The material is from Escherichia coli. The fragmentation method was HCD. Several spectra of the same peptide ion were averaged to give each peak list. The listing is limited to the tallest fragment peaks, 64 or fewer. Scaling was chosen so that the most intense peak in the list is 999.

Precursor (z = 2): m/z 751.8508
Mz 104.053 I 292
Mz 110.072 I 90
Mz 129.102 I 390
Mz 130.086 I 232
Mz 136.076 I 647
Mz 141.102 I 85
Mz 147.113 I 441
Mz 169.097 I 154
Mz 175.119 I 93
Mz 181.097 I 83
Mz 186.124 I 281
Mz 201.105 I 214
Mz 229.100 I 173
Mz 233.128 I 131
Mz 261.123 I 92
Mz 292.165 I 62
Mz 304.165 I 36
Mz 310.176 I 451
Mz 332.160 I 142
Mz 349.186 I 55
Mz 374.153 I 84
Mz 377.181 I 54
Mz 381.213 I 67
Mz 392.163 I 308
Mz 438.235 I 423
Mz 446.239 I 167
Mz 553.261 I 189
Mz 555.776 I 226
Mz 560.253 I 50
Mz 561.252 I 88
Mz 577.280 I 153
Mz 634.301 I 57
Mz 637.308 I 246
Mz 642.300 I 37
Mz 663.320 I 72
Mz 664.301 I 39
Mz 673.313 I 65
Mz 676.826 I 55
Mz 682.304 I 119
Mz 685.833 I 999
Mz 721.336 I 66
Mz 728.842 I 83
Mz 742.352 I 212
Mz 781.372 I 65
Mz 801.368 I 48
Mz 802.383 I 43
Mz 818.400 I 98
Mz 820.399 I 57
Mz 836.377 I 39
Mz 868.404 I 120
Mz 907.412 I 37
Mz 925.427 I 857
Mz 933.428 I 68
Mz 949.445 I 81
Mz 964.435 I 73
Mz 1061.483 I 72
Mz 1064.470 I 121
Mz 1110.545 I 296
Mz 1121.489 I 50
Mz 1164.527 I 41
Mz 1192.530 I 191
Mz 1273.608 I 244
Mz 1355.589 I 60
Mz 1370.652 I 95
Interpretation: MPYKGDNI[Dioxidation]NGAYK, almost certain
PTMs: dioxidation on I8 | Elemental formula: C65H99N17O22S | Monoisotopic mass: 1501.6871 Da | Backbone bonds with an ion: 7 of 12 | Residues whose order the peaks leave open: M1-P2, K4-G5, D6-N9
Fragment annotation: imm. Y (136.08), y2 (310.18), y1 (147.11), y4 (438.24), y1-H2O (129.10), b3 (392.16), imm. M (104.05), y1-NH3 (130.09), a2 (201.11), b2 (229.10), int PYKG (446.24), b5 (577.28), b3-H2O (374.15), y3 (381.21), y2-H2O (292.17), int YKG (349.19), b5-NH3 (560.25)